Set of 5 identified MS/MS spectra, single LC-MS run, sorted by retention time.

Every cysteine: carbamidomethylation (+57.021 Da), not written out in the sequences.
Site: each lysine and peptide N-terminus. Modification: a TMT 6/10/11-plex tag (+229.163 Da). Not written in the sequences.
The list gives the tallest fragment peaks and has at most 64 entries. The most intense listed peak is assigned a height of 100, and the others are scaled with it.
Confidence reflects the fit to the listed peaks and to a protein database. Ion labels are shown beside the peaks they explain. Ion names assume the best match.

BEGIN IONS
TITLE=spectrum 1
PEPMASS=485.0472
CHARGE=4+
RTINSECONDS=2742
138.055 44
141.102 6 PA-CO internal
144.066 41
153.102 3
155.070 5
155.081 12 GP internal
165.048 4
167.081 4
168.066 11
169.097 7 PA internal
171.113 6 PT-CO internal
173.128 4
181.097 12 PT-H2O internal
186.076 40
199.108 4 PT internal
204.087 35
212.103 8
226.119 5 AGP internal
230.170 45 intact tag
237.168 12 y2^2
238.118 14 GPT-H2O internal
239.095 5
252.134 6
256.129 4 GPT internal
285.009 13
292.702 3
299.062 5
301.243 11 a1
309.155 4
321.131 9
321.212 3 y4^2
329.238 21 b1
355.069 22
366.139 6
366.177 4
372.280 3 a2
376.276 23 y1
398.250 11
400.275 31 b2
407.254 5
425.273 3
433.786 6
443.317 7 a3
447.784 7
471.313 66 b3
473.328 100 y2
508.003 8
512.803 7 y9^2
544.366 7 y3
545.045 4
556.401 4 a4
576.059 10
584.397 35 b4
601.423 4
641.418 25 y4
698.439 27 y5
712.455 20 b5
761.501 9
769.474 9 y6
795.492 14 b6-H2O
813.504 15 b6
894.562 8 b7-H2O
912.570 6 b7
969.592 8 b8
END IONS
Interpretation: VAALQTVGPTAGPAPK via the M+1 peak (very strong)
Cleavages seen: 14 of 15
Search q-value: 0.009

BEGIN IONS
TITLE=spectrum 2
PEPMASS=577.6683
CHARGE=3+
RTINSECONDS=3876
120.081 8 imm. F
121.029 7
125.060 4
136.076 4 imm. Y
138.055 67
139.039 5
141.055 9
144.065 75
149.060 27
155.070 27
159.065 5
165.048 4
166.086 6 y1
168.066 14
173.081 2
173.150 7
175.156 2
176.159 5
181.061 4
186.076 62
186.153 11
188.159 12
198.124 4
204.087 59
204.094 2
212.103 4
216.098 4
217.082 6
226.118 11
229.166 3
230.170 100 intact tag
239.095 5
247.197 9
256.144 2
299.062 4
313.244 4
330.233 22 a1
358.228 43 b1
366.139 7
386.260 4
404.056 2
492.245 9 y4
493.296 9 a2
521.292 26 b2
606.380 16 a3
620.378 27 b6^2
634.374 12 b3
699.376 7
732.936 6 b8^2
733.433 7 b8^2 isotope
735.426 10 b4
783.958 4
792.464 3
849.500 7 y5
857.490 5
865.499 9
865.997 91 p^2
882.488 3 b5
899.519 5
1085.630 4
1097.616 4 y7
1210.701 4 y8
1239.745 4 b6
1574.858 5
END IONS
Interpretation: QYLTFKPQTF (very strong)
Cleavages seen: 8 of 9
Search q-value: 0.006
Cleavage: one end was not made by the enzyme

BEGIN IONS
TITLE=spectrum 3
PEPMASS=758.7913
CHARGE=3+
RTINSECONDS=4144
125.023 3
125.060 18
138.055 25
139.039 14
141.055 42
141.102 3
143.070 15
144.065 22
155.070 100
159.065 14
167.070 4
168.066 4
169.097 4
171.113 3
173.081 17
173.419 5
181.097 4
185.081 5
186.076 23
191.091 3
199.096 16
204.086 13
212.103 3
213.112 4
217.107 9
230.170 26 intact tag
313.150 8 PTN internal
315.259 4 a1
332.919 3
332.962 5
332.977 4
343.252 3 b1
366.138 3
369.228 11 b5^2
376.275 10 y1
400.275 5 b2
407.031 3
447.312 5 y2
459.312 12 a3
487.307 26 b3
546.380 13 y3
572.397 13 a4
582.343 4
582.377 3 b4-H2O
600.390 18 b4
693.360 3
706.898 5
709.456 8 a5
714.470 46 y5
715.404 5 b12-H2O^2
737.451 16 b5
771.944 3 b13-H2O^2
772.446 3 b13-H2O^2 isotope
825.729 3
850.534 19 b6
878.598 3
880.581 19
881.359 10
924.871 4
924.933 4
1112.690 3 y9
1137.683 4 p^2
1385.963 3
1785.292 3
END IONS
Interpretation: LGSLHLPTNPTSLPAVAK (very strong)
Cleavages seen: 11 of 17
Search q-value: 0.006
Cleavage: one end was not made by the enzyme

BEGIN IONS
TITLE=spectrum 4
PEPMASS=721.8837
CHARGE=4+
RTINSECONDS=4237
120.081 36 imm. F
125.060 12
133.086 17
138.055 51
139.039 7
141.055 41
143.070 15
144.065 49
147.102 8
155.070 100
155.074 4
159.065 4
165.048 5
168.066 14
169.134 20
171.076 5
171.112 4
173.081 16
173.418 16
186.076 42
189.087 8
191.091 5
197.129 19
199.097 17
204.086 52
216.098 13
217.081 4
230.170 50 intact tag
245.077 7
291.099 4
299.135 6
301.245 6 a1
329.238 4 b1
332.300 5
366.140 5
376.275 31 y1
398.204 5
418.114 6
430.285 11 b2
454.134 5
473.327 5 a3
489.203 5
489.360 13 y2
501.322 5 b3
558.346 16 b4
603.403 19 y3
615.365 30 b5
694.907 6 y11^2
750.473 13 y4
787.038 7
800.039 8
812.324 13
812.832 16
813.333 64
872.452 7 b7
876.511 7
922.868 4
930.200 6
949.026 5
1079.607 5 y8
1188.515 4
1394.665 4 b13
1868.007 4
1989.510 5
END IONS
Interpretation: VTAGGPCSFGSGSTPVIGGNTFNLK via the M+1 peak (very strong)
Cleavages seen: 13 of 24
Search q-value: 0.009

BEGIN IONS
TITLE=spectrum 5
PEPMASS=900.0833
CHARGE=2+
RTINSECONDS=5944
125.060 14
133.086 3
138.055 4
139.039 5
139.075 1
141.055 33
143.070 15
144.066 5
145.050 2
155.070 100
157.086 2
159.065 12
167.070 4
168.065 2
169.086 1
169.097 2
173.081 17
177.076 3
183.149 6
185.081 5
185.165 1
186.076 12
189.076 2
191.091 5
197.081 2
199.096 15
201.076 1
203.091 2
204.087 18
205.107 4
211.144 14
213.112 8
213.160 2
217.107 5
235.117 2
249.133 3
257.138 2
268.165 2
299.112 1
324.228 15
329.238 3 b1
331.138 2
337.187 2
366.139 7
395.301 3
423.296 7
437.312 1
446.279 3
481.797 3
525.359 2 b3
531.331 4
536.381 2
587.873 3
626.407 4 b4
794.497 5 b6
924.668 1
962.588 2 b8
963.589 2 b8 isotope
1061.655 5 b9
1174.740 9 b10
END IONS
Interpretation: VPVTPAPAVIPILVIA (strong)
Cleavages seen: 7 of 15
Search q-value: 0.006
Cleavage: one end was not made by the enzyme

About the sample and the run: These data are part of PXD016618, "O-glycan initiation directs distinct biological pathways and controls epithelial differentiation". Organism: Homo sapiens. The study asks which biological pathways depend on each of the three main O-glycan initiating enzymes (GalNAc-T1, T2, T3) in keratinocytes. Isogenic HaCaT knockout lines were compared with wild type using transcriptomics, phosphoproteomics and differential O-glycoproteomics. These runs are high pH fractions of one TMT10plex-labelled mix of wild type and knockout clones, enriched for O-glycopeptides by Jacalin lectin. The protein sample was treated with trypsin for digestion.